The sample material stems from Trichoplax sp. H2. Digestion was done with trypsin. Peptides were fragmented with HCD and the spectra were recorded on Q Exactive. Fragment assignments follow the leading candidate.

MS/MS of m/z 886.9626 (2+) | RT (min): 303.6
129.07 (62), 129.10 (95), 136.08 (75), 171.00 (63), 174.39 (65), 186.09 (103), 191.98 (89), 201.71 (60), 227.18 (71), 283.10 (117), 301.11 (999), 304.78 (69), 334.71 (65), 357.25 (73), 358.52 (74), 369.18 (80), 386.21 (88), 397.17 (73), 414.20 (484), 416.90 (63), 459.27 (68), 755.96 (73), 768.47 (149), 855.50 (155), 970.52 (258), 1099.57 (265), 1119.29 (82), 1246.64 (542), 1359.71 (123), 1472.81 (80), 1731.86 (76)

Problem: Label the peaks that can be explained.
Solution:
y4	459.27
y7 +PLV	768.47
y8 +S	855.50
y9 +D	970.52
y10 +E	1099.57
y11 +F	1246.64
y12 +I	1359.71
y13 +I	1472.81
b3 +DGQ	301.11
b4 +I	414.20
b3-H2O	283.10
b4-NH3	397.17
internal GQ	186.09
internal II	227.18

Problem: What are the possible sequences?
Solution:
* DGQIIFEDSPLVNAVR - 0.99

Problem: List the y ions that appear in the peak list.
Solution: y4, y7, y8, y9, y10, y11, y12 and y13.

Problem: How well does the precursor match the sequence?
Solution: Taking 886.9625 as the calculated m/z, the error equals +0.1 ppm.

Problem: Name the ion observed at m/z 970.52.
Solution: m/z 970.52 is due to y9, that is, the last 9 residues (DSPLVNAVR), charge 1+.

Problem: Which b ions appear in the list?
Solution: b3 and b4.